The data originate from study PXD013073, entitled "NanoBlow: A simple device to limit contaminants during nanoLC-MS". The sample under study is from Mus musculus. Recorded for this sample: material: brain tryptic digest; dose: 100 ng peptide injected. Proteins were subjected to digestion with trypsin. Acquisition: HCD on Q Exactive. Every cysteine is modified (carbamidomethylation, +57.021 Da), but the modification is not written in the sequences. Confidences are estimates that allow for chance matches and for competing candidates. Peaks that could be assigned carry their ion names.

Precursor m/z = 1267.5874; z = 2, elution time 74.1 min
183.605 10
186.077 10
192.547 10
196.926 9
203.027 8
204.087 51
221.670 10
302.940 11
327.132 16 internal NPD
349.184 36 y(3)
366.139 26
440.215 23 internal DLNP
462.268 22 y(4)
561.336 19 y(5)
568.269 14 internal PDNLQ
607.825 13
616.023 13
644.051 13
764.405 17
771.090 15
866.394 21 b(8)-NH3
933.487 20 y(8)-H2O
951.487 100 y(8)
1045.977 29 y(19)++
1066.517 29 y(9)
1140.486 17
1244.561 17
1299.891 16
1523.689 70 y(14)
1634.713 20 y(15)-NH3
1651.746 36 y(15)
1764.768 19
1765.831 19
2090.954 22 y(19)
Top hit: TDLNPDNLQGGDDLDP(+15.99)NYVLSSR, 0.40
Precursor neutral mass: 2533.160 Da